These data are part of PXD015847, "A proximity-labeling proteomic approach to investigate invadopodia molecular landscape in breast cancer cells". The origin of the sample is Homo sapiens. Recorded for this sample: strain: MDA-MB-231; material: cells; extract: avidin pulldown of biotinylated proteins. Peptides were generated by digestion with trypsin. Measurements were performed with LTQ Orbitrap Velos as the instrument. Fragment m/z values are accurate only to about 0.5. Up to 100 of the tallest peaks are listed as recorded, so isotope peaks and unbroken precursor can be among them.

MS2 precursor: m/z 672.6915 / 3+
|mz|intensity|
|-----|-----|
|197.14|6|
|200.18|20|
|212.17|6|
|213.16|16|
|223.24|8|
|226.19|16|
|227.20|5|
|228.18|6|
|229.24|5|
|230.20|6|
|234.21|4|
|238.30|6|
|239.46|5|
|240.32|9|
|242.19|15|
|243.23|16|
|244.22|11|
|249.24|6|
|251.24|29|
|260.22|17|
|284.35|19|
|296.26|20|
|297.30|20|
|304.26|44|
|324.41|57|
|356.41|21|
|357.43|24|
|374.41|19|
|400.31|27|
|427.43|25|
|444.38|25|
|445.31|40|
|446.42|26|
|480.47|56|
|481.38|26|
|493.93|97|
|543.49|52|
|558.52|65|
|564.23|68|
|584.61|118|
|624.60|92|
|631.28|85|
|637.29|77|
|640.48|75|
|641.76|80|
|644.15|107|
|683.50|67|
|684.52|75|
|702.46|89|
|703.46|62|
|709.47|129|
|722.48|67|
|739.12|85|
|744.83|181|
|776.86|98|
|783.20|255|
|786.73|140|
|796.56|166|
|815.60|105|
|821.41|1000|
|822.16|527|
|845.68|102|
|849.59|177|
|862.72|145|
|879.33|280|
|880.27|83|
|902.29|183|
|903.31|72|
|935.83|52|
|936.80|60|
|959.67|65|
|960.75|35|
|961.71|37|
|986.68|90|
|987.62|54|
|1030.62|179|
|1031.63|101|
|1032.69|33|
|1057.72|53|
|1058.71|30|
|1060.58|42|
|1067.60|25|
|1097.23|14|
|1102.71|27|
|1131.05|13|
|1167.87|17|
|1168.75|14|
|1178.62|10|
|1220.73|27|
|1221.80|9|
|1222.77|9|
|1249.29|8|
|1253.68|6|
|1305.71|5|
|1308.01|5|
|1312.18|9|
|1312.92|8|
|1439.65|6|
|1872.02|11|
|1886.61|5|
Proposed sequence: [Carbamidomethyl]-RVPATTLYAHFEQANIK (85%)
Modifications: carbamidomethylation on the N-terminus
Calculated monoisotopic mass: 2015.0589 Da
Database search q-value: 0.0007
From protein: Nucleoporin p54 (NUP54, Q7Z3B4)
Protein positions: 255-271
Explained peaks: y4 = 445.31 | y6 = 702.46 | y7 = 849.59 | y8 = 986.68 | y8(2+) = 493.93 | y9 = 1057.72 | y10 = 1220.73 | y16(2+) = 902.29 | b4 = 481.38 | b6 = 683.50 | b7 = 796.56 | b8 = 959.67 | b8(2+) = 480.47 | b9 = 1030.62 | b10(2+) = 584.61 | b12(2+) = 722.48 | b13(2+) = 786.73 | b15(2+) = 879.33 | b16(2+) = 935.83 | y4-18 = 427.43 | y6-18 = 684.52 | b8+i = 960.75 | y8+i = 987.62 | b9+i = 1031.63 | y9+i = 1058.71 | y10+i = 1221.80